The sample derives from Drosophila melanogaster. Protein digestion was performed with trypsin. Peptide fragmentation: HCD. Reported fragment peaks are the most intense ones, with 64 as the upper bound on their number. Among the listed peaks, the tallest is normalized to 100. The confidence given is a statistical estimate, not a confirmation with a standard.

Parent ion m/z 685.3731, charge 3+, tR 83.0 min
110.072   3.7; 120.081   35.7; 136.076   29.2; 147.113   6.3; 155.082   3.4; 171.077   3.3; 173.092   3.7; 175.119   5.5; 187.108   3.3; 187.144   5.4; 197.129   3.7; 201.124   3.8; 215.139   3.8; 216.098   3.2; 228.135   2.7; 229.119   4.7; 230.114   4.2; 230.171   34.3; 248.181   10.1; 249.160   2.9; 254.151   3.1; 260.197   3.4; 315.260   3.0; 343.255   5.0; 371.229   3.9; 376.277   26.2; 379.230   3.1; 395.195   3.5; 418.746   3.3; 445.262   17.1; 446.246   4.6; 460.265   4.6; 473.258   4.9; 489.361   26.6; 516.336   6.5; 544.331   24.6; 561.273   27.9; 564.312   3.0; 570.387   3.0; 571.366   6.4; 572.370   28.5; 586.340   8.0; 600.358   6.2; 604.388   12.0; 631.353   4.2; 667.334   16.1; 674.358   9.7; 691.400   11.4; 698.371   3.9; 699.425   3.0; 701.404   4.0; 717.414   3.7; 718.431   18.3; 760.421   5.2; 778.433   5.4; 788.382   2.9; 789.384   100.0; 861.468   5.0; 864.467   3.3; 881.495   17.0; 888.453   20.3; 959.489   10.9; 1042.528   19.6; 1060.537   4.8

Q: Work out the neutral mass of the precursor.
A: Neutral mass = 3 × (m/z − 1.00728) = 2053.097 Da.

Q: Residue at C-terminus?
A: K (lysine).

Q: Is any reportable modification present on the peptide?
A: Yes, report a TMT 6/10/11-plex tag on the N-terminus and a TMT 6/10/11-plex tag on K14.

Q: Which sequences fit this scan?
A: [TMT6plex]-TDDIDVATLYNDLK[TMT6plex], 99%

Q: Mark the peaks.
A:
| m/z | ion |
|---|---|
| 136.076 | imm Y |
| 155.082 | int(AT-H2O) |
| 173.092 | int(AT) |
| 187.144 | int(TL-CO) |
| 197.129 | int(TL-H2O) |
| 201.124 | int(DI-CO) |
| 215.139 | int(TL) |
| 229.119 | int(DI) |
| 230.171 | intact tag |
| 376.277 | y1 |
| 446.246 | b2 |
| 489.361 | y2 |
| 561.273 | b3 |
| 604.388 | y3 |
| 674.358 | b4 |
| 701.404 | y4-NH3 |
| 718.431 | y4 |
| 789.384 | b5 |
| 864.467 | y5-NH3 |
| 881.495 | y5 |
| 888.453 | b6 |
| 959.489 | b7 |
| 1042.528 | b8-H2O |
| 1060.537 | b8 |

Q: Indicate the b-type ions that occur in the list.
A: b2, b3, b4, b5, b6, b7 and b8.

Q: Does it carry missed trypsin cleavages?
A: Missed sites: 0.

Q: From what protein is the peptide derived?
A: Blanks (blanks, Q9VRL8), residues 221 to 234.

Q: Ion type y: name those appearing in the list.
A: y1, y2, y3, y4 and y5.